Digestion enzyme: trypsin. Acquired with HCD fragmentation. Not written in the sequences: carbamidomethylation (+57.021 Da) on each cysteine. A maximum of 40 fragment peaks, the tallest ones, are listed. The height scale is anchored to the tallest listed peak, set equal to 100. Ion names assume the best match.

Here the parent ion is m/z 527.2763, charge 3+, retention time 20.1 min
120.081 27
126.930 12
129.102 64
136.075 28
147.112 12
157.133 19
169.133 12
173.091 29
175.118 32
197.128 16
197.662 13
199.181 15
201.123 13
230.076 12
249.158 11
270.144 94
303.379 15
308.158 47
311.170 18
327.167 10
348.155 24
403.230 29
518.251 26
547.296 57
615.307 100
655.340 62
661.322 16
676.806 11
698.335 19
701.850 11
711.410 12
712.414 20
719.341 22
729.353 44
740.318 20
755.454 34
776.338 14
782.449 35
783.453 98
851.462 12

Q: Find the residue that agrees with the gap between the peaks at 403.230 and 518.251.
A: The difference is 115.021, which corresponds to aspartate (D), residue mass 115.027.

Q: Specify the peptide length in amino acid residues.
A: 14 residues.

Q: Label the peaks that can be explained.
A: y1 +R at 175.118, y3 +VE at 403.230, y4 +D at 518.251, y5 +P at 615.307, y5^2 at 308.158, y6 +N at 729.353, b2 +DN at 230.076, b6 at 655.340, b8 +PV at 851.462, internal PVN at 311.170

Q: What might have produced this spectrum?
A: DNTKPVPVNPDVER (confidence 99%)

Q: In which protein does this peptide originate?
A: Microsomal glutathione S-transferase 1 (Mgst1, A0A2B4SHY5), residues 51 to 64.

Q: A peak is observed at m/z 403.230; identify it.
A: m/z 403.230 = y3; the last 3 residues (VER), charge 1+.